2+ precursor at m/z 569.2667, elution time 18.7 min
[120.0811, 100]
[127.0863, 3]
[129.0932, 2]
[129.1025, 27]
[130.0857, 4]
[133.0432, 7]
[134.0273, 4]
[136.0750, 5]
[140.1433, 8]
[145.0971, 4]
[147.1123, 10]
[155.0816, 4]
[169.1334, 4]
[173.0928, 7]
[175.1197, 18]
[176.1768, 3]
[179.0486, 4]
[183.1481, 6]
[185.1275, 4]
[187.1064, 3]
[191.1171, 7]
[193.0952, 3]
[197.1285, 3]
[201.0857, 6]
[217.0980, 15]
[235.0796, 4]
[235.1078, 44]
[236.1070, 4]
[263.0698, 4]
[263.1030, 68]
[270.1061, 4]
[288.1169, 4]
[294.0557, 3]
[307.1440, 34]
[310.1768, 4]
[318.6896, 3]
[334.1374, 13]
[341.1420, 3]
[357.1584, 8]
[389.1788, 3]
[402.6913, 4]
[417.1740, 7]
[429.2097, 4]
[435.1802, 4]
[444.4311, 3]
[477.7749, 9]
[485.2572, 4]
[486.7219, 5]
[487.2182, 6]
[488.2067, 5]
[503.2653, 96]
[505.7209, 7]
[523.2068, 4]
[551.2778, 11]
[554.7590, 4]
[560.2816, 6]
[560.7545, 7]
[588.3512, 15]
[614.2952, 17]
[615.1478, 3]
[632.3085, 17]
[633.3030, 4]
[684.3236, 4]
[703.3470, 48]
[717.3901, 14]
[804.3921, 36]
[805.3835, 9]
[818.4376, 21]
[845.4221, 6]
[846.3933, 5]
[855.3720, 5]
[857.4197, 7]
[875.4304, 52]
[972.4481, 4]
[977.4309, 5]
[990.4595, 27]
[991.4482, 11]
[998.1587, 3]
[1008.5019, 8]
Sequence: FDATAEPVC[+57.0215]K
Confidence in the match: 99%
Modifications: carbamidomethylation on C9
Chemical formula: C49H76N12O17S
Calculated monoisotopic mass: 1136.5172 Da
Error: +1.4 ppm
Explained intensity: 70%
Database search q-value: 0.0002
Annotation: 147.1123 is y1, 307.1440 is y2, 503.2653 is y4, 632.3085 is y5, 703.3470 is y6, 804.3921 is y7, 875.4304 is y8, 990.4595 is y9, 263.1030 is b2, 334.1374 is b3, 129.1025 is y1-H2O, 130.0857 is y1-NH3, 485.2572 is y4-H2O, 614.2952 is y5-H2O, 857.4197 is y8-H2O, 429.2097 is y8-H2O++, 972.4481 is y9-H2O, 486.7219 is y9-H2O++, 487.2182 is y9-NH3++, 417.1740 is b4-H2O, 235.1078 is a2, 560.7545 is precursor-NH3++, 145.0971 is int(AT-CO), 155.0816 is int(AT-H2O), 169.1334 is int(PV-CO), 173.0928 is int(AT), 197.1285 is int(PV), 201.0857 is int(AE), 288.1169 is int(DAT), 357.1584 is int(PVC[+57.0215]), 120.0811 is imm(F), 133.0432 is imm(C(cam))

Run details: The proteins had been digested by trypsin. Fragmentation by HCD; spectra measured on LTQ Orbitrap Elite.